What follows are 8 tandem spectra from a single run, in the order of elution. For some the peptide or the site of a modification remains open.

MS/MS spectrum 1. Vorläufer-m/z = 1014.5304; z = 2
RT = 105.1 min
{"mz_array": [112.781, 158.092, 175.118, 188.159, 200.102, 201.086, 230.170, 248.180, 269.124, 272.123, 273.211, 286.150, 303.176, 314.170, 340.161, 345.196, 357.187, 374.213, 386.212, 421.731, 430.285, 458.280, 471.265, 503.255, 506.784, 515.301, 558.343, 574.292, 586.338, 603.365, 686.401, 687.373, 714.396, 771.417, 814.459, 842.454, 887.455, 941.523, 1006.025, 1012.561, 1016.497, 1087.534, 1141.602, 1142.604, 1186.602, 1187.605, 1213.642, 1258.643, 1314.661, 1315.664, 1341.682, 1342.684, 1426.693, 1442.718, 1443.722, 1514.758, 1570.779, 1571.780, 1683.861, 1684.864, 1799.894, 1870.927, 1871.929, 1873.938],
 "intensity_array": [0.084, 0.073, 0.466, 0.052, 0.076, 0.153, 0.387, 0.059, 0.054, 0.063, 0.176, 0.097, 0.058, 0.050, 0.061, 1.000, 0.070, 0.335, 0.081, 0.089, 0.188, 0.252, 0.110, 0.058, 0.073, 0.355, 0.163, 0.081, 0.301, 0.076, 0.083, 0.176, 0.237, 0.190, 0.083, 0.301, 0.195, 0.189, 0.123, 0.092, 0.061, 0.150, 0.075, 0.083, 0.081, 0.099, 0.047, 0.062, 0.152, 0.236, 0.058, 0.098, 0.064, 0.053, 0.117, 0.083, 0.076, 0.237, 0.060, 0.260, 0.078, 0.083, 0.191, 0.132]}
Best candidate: (tmt)-DLGAQGAVAEAELAEAQR, probability 0.99
Chemical formula: C82[13C]4H143N24[15N]O31; Error: -1.2 ppm; Residues whose order the peaks leave open: A11-E12
What each peak is:
- 175.118: y1
- 303.176: y2
- 374.213: y3
- 503.255: y4
- 574.292: y5
- 687.373: y6
- 887.455: y8
- 1016.497: y9
- 1087.534: y10
- 1186.602: y11
- 1314.661: y13
- 1442.718: y14
- 1570.779: y16
- 1683.861: y17
- 345.196: b1
- 458.280: b2
- 515.301: b3
- 586.338: b4
- 714.396: b5
- 771.417: b6
- 842.454: b7
- 941.523: b8
- 1012.561: b9
- 1141.602: b10
- 1341.682: b12
- 158.092: y1-NH3
- 286.150: y2-NH3
- 357.187: y3-NH3
- 430.285: a2
- 558.343: a4
- 686.401: a5
- 814.459: a7
- 200.102: int. AQ
- 201.086: int. AE
- 272.123: int. AEA
- 314.170: int. AEL
- 230.170: cleaved tag
- 1142.604: b10 13C
- 1187.605: y11 13C
- 1315.664: y13 13C

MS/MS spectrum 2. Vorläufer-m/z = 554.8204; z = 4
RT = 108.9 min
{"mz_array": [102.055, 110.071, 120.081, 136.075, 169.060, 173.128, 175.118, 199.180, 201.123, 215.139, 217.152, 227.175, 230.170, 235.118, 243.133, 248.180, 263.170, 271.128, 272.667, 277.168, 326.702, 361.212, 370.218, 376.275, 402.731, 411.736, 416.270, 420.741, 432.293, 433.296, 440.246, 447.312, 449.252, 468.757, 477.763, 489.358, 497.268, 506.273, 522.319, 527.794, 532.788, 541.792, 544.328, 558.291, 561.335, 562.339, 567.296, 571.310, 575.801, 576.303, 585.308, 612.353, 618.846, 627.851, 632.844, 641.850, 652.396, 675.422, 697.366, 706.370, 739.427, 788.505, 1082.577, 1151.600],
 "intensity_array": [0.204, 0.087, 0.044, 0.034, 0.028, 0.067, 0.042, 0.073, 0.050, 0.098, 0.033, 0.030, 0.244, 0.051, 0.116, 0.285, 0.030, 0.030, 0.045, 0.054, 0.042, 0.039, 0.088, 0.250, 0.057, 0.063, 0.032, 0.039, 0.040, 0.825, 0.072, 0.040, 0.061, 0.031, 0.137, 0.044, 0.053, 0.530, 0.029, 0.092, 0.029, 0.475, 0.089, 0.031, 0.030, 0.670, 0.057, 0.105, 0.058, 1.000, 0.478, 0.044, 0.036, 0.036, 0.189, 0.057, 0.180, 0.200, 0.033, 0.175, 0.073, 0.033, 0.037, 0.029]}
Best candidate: (tmt)-MK(tmt)ESVLM(ox)LASFEK(tmt), probability 0.55; (tmt)-M(ox)K(tmt)ESVLMLASFEK(tmt), probability 0.35
Positional isomers that this scan does not fully resolve.
What each peak is for the first candidate:
- 652.396: y3
- 326.702: y3 2+
- 739.427: y4
- 370.218: y4 2+
- 361.212: b1
- 102.055: imm(E)
- 120.081: imm(F)

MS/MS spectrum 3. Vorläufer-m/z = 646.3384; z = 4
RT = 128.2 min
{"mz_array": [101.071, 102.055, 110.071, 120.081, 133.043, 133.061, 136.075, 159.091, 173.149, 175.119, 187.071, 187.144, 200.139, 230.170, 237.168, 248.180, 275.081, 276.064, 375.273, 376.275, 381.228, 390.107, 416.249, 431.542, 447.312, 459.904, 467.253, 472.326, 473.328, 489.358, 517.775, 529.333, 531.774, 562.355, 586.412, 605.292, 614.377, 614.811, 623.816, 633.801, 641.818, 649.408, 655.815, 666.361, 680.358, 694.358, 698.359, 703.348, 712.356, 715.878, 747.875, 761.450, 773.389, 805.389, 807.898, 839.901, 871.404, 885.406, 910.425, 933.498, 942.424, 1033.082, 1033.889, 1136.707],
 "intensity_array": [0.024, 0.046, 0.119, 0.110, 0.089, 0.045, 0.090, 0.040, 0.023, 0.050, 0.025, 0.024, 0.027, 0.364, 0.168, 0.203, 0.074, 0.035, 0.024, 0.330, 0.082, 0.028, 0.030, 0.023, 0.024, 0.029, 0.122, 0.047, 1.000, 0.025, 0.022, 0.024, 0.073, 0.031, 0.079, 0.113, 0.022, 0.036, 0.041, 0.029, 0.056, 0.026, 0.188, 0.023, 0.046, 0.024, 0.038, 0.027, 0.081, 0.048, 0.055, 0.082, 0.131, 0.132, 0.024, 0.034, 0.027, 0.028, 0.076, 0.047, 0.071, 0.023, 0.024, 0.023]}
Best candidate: (tmt)-RFLDGDEM(ox)TLADC(cam)NLLPK(tmt), probability 0.99
Chemical formula: C106[13C]8H186N26[15N]2O35S2; Error: -1.6 ppm; Residues whose order the peaks leave open: R1-D4, G5-D6
What each peak is:
- 376.275: y1
- 473.328: y2
- 237.168: y2 2+
- 586.412: y3
- 761.450: b4
- 381.228: b4 2+
- 933.498: b6
- 467.253: b6 2+
- 531.774: b7 2+
- 605.292: b8 2+
- 655.815: b9 2+
- 712.356: b10 2+
- 747.875: b11 2+
- 805.389: b12 2+
- 885.406: b13 2+
- 942.424: b14 2+
- 703.348: b10-H2O 2+
- 187.071: int. AD
- 275.081: int. C(cam)N
- 276.064: int. DC(cam)
- 390.107: int. DC(cam)N
- 102.055: imm(E)
- 120.081: imm(F)
- 133.043: imm(C(cam))
- 230.170: cleaved tag

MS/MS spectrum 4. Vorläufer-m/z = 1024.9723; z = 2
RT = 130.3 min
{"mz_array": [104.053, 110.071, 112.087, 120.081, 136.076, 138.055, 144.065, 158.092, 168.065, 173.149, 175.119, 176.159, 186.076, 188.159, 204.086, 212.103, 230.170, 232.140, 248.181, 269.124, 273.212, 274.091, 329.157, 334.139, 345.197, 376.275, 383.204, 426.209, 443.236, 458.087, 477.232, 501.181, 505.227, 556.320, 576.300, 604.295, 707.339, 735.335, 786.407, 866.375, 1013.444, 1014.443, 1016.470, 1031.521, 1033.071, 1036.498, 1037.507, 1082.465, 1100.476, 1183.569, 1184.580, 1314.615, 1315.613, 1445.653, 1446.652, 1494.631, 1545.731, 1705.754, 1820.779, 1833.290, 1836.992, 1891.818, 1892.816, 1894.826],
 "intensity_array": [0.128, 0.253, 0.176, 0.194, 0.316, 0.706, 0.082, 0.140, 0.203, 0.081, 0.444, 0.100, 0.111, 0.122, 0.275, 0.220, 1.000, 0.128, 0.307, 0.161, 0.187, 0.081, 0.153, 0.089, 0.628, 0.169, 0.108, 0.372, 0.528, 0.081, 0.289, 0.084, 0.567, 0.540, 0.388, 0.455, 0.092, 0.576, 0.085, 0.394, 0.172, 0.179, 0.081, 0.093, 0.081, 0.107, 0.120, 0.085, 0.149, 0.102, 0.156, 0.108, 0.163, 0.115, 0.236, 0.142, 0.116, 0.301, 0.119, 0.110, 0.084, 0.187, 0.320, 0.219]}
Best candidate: (tmt)-DC(cam)VMMFSYTELPNGR, probability 0.99
Chemical formula: C85[13C]4H138N21[15N]O27S3; Error: -3.3 ppm; Residues whose order the peaks leave open: T9-E10, P12-N13
What each peak is:
- 175.119: y1
- 232.140: y2
- 443.236: y4
- 556.320: y5
- 786.407: y7
- 1036.498: y9
- 1183.569: y10
- 1314.615: y11
- 1445.653: y12
- 345.197: b1
- 505.227: b2
- 604.295: b3
- 735.335: b4
- 866.375: b5
- 1013.444: b6
- 1100.476: b7
- 158.092: y1-NH3
- 329.157: y3-NH3
- 426.209: y4-NH3
- 1082.465: b7-H2O
- 477.232: a2
- 576.300: a3
- 707.339: a4
- 1016.470: precursor-NH3 2+
- 212.103: int. PN
- 269.124: int. PNG
- 104.053: imm(M)
- 112.087: imm(R-NH3)
- 120.081: imm(F)
- 136.076: imm(Y)
- 230.170: cleaved tag
- 1014.443: b6 13C
- 1037.507: y9 13C
- 1315.613: y11 13C

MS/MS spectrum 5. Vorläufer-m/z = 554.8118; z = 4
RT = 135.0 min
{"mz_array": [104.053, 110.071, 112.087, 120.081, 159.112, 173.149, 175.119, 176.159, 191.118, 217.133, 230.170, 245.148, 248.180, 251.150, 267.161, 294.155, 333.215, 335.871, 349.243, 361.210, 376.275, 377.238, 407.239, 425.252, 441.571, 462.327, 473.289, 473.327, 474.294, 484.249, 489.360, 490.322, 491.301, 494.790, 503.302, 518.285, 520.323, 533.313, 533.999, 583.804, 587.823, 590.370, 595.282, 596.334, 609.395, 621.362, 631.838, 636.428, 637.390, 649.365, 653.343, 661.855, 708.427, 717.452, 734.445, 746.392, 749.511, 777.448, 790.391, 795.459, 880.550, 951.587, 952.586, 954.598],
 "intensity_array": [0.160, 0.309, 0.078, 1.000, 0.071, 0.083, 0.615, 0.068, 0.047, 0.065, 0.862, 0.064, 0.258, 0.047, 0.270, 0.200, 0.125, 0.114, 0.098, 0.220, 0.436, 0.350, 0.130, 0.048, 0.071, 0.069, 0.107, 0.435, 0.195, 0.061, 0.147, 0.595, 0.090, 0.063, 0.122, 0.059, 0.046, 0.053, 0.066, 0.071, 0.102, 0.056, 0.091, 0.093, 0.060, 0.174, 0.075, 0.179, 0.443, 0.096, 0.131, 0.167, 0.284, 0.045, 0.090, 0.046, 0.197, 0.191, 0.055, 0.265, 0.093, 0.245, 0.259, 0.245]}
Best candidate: (tmt)-FLFASVMADK(tmt)DTTRR, probability 0.99
Chemical formula: C93[13C]8H164N24[15N]2O27S; Error: -0.4 ppm; Residues whose order the peaks leave open: A8-D9, K10-D11, T12-R14
What each peak is:
- 175.119: y1
- 533.313: y4
- 267.161: y4 2+
- 503.302: y6 2+
- 335.871: y6 3+
- 596.334: y8 2+
- 661.855: y9 2+
- 441.571: y9 3+
- 377.238: b1
- 490.322: b2
- 637.390: b3
- 708.427: b4
- 795.459: b5
- 494.790: y6-NH3 2+
- 587.823: y8-NH3 2+
- 653.343: y9-NH3 2+
- 746.392: y11-NH3 2+
- 777.448: b5-H2O
- 349.243: a1
- 462.327: a2
- 609.395: a3
- 473.289: int. DK(tmt)
- 104.053: imm(M)
- 112.087: imm(R-NH3)
- 120.081: imm(F)
- 230.170: cleaved tag

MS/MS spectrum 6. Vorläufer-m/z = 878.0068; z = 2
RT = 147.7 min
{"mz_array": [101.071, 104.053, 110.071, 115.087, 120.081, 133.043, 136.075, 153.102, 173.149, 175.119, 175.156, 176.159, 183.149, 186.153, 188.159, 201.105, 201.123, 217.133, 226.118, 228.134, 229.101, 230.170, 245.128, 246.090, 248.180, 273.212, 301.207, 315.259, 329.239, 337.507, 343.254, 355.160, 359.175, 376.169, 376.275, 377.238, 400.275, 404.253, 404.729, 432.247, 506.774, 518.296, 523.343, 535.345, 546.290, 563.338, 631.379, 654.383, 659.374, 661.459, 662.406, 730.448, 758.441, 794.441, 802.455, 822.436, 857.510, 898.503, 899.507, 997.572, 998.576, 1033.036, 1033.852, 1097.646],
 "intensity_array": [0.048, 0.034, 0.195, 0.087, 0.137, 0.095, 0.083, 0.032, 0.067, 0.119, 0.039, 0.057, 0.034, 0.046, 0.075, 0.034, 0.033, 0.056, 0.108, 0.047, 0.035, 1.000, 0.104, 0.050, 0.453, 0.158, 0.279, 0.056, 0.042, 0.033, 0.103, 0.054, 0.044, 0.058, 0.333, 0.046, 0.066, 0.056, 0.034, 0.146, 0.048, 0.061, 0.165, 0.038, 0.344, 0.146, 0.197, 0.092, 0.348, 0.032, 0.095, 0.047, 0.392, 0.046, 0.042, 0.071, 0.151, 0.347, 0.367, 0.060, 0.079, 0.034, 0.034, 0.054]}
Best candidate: (tmt)-AMNIVVPFMFK(tmt), probability 0.99
Chemical formula: C78[13C]8H137N15[15N]2O17S2; Error: -2.2 ppm; Residues whose order the peaks leave open: P7-F8
What each peak is:
- 376.275: y1
- 523.343: y2
- 654.383: y3
- 898.503: y5
- 997.572: y6
- 301.207: b1
- 432.247: b2
- 546.290: b3
- 659.374: b4
- 758.441: b5
- 857.510: b6
- 273.212: a1
- 404.253: a2
- 518.296: a3
- 631.379: a4
- 730.448: a5
- 359.175: int. MNI
- 376.169: int. PFM
- 104.053: imm(M)
- 120.081: imm(F)
- 230.170: cleaved tag
- 899.507: y5 13C

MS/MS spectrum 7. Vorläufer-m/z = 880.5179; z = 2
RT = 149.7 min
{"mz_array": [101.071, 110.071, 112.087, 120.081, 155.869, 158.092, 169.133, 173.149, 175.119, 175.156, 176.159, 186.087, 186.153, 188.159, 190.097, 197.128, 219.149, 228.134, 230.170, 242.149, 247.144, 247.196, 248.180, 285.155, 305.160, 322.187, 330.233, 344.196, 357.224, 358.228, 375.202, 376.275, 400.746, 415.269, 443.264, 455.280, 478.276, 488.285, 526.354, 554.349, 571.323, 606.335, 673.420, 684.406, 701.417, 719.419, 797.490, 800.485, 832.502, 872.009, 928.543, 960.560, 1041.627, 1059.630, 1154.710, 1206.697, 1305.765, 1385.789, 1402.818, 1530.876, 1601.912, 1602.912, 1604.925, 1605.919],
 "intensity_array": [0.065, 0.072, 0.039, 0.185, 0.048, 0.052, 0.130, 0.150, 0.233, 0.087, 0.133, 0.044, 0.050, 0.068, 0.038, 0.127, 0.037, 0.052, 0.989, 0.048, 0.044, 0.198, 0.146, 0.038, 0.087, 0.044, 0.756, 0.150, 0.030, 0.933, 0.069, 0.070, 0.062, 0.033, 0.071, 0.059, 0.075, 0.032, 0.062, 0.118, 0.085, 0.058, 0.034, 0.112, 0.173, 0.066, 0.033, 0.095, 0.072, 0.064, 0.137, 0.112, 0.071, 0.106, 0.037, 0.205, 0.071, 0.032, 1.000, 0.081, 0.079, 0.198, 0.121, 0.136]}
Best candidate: (tmt)-QPVFVQLLQGVFR, probability 0.90
Chemical formula: C81[13C]4H135N20[15N]O19; Error: -7.7 ppm; Residues whose order the peaks leave open: G10-V11
What each peak is:
- 175.119: y1
- 322.187: y2
- 478.276: y4
- 606.335: y5
- 719.419: y6
- 832.502: y7
- 960.560: y8
- 1059.630: y9
- 1206.697: y10
- 1305.765: y11
- 1402.818: y12
- 358.228: b1
- 455.280: b2
- 554.349: b3
- 701.417: b4
- 800.485: b5
- 928.543: b6
- 1041.627: b7
- 1154.710: b8
- 158.092: y1-NH3
- 305.160: y2-NH3
- 1385.789: y12-NH3
- 330.233: a1
- 526.354: a3
- 673.420: a4
- 872.009: precursor-NH3 2+
- 169.133: int. PV-CO
- 186.087: int. QG
- 197.128: int. PV
- 219.149: int. VF-CO
- 228.134: int. VQ
- 242.149: int. QL
- 247.144: int. VF
- 285.155: int. QGV
- 344.196: int. PVF
- 375.202: int. FVQ
- 443.264: int. PVFV
- 488.285: int. FVQL
- 571.323: int. PVFVQ
- 684.406: int. PVFVQL
- 101.071: imm(Q)
- 112.087: imm(R-NH3)
- 120.081: imm(F)
- 230.170: cleaved tag

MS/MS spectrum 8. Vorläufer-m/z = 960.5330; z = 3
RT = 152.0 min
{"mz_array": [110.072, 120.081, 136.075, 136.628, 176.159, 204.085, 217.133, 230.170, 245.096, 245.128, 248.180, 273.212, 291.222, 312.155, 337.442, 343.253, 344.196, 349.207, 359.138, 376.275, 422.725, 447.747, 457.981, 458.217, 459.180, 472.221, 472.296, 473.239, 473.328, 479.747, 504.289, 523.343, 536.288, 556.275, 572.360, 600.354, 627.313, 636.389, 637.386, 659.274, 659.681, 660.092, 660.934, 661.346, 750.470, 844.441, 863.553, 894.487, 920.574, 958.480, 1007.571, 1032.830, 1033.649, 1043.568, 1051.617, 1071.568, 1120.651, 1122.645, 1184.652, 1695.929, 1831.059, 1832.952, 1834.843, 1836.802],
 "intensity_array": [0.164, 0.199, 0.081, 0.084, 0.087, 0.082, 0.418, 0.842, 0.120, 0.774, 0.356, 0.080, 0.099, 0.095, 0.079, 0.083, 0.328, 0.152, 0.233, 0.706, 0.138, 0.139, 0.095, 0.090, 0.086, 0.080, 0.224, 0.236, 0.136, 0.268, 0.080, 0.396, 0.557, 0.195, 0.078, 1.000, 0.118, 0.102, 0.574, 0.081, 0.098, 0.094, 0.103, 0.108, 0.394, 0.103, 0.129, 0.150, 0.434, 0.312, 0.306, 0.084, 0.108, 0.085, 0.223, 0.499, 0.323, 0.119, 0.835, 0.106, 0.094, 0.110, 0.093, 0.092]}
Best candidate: (tmt)-LEQPM(ox)NLIPFVETAMGLLNFK(tmt), probability 0.99
Chemical formula: C127[13C]8H217N27[15N]2O35S2; Error: +1.0 ppm; Residues whose order the peaks leave open: P4-M5, P9-T13
What each peak is:
- 376.275: y1
- 523.343: y2
- 637.386: y3
- 750.470: y4
- 863.553: y5
- 920.574: y6
- 1051.617: y7
- 1122.645: y8
- 1695.929: y13
- 343.253: b1
- 472.296: b2
- 600.354: b3
- 844.441: b5
- 958.480: b6
- 1071.568: b7
- 1184.652: b8
- 894.487: b6-CH4SO
- 1007.571: b7-CH4SO
- 1120.651: b8-CH4SO
- 572.360: a3
- 1043.568: a7
- 217.133: int. PF-CO
- 245.096: int. PM(ox)
- 245.128: int. PF
- 344.196: int. PFV
- 359.138: int. PM(ox)N
- 472.221: int. PM(ox)NL
- 473.239: int. PFVE
- 120.081: imm(F)
- 230.170: cleaved tag

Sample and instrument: Sample species: Mus musculus. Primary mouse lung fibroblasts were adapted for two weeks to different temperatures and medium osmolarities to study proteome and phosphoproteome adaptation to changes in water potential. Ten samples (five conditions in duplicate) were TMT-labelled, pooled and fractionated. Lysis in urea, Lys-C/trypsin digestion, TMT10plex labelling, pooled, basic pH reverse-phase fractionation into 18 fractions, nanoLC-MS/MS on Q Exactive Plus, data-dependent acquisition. Conditions of this sample: material: primary lung fibroblasts; tmt channels: control, hypoosmotic, hyperosmotic, low temperature, high temperature (duplicates) mixed in one run. enzyme=trypsin. The peptide ions were fragmented by HCD.